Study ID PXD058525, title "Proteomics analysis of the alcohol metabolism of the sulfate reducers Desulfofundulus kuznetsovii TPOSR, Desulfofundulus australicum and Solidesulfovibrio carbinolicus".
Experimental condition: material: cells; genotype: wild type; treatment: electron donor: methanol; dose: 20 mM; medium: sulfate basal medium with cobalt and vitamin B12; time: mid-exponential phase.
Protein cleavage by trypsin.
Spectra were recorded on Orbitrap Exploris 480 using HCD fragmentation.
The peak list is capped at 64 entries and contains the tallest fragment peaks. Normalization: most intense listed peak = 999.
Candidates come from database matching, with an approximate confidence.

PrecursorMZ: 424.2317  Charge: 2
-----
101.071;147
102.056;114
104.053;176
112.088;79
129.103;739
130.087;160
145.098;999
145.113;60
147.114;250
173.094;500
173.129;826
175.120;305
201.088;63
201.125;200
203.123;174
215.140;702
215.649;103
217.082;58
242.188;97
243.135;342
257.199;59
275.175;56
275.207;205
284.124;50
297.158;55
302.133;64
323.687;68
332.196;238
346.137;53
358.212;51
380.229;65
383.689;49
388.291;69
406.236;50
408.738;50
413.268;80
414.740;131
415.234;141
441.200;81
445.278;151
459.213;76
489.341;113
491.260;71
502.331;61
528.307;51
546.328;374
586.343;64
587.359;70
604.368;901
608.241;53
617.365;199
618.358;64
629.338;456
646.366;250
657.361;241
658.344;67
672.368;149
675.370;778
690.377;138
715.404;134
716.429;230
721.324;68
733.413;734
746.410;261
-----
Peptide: TAETLGQK (prob. 60%); else TAEGKDVK (prob. 35%)
More than one peptide fits the precursor and some of the fragments.
Observed mass: 846.449 Da
Assigned peaks (best match): y1 147.11 | y2 275.18 | y3 332.20 | y4 445.28 | y5 546.33 | y6 675.37 | y7 746.41 | b2 173.09 | b3 302.13 | y1-H2O 129.10 | y1-NH3 130.09 | y6-H2O 657.36 | y6-NH3 658.34 | b3-H2O 284.12 | a2 145.10 | immonium Q 101.07 | immonium E 102.06